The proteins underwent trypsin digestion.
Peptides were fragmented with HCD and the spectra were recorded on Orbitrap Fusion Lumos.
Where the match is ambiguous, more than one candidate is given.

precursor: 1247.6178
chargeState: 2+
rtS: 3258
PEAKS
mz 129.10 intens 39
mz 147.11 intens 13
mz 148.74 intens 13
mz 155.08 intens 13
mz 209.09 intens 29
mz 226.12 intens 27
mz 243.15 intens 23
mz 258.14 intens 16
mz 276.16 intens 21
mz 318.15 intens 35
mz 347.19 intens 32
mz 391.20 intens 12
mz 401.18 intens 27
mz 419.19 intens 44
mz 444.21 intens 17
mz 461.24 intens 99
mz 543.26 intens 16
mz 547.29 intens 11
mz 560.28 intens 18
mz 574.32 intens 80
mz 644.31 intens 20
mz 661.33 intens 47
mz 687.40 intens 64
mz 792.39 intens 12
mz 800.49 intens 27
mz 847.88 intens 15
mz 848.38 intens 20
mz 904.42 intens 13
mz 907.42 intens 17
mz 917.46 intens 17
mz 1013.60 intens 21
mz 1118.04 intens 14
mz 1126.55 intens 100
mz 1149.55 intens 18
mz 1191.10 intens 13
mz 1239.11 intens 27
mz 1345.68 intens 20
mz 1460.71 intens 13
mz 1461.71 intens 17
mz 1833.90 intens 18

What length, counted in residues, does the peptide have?
It contains 22 residues.

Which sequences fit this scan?
NKPGYTPYLDC[Carbamidomethyl]GDNVIIINAEK [0.99]

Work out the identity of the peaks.
- 129.10: y1-H2O+
- 147.11: y1+
- 155.08: PG internal
- 226.12: b2-NH3+
- 243.15: b2+
- 258.14: y2-H2O+
- 276.16: y2+
- 318.15: PGY internal
- 347.19: y3+
- 419.19: PGYT internal
- 444.21: y4-NH3+
- 461.24: y4+
- 543.26: b5-NH3+
- 560.28: b5+
- 574.32: y5+
- 644.31: b6-NH3+
- 661.33: b6+
- 687.40: y6+
- 800.49: y7+
- 847.88: b15++
- 848.38: b15++ isotope
- 904.42: b16++
- 917.46: y16++
- 1013.60: y9+
- 1118.04: y20-NH3++
- 1126.55: y20++
- 1149.55: b10+
- 1239.11: prec-NH3++
- 1345.68: y12+
- 1460.71: y13+
- 1461.71: y13+ isotope
- 1833.90: y16+

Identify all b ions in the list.
b2, b5, b6, b10, b15 and b16.

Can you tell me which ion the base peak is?
The ion at m/z 1126.55 is y20++, corresponding to the last 20 residues (PGYTPYLDCGDNVIIINAEK), charge 2+.

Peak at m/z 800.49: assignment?
Identity of m/z 800.49: y7+ - the last 7 residues (IIINAEK), charge 1+.

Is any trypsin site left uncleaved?
No.